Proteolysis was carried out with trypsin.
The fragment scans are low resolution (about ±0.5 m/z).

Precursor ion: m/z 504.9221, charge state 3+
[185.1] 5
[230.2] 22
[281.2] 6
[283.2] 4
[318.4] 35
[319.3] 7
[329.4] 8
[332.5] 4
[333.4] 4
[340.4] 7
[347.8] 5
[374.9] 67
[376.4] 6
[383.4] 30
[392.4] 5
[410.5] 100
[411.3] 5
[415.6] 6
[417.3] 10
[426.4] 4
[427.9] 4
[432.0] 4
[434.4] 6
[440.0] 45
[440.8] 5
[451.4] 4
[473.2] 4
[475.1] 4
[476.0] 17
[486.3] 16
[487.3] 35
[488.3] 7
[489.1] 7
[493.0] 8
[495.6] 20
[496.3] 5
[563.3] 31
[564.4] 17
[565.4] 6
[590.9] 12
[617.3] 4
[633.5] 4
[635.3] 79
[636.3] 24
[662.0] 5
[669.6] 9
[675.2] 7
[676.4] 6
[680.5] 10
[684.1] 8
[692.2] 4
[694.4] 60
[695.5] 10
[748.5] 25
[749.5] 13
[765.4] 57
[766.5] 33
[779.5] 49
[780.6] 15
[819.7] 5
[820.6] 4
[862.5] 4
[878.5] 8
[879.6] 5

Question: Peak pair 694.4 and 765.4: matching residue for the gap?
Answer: The spacing comes out at 71.0. That corresponds to alanine (A), residue mass 71.0.

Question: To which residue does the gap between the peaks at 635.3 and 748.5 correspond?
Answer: Here the gap is 113.2, a match for leucine or isoleucine (L/I) with its residue mass of 113.1.

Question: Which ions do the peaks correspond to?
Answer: 434.4 is y3 +TWK | 563.3 is y4 +E | 694.4 is y5 +M | 765.4 is y6 +A | 383.4 is y6++ | 878.5 is y7 +I | 440.0 is y7++ | 451.4 is b4 | 635.3 is b6 +LA | 318.4 is b6++ | 748.5 is b7 +I | 374.9 is b7++ | 410.5 is b8++ +A | 476.0 is b9++ +M | 590.9 is b11++ +ET | 417.3 is y3-NH3 | 676.4 is y5-H2O | 617.3 is b6-H2O | 636.3 is b6 13C | 695.5 is y5 13C | 749.5 is b7 13C | 766.5 is y6 13C | 879.6 is y7 13C

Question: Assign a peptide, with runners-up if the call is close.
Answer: HSPELAIAMETWK
Conf.: very high, 99%